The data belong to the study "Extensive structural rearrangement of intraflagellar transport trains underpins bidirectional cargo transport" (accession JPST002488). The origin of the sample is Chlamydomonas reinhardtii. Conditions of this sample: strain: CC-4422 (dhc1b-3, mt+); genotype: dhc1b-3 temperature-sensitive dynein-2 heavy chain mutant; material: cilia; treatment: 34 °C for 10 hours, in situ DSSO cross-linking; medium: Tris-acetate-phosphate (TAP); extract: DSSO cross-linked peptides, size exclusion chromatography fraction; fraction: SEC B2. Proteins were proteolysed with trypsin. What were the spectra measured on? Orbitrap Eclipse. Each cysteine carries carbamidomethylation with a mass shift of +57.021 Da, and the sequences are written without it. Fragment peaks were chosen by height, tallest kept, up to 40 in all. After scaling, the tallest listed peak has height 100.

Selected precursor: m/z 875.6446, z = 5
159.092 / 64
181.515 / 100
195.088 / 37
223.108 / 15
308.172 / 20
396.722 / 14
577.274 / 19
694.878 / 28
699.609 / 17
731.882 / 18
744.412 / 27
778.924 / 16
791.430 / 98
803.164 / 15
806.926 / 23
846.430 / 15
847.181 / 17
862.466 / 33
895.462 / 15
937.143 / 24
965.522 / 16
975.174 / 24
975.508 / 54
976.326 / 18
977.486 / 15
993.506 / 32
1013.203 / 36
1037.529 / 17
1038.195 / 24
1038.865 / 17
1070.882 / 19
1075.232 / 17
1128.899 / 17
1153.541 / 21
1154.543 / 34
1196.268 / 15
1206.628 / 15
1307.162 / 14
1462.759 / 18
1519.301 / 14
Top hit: GHLYSGVAPLHAALVSLNQLCAHVGDQLLWCMAPLSEAFK
Estimated probability: 60%
Not ruled out: none of these (prob. 40%)
Interpreted peaks: 791.430 is y7 | 159.092 is imm. W | 195.088 is b2 | 862.466 is y8 | 993.506 is y9 | 937.143 is b27+++ | 1153.541 is y10 | 308.172 is b3 | 577.274 is y10++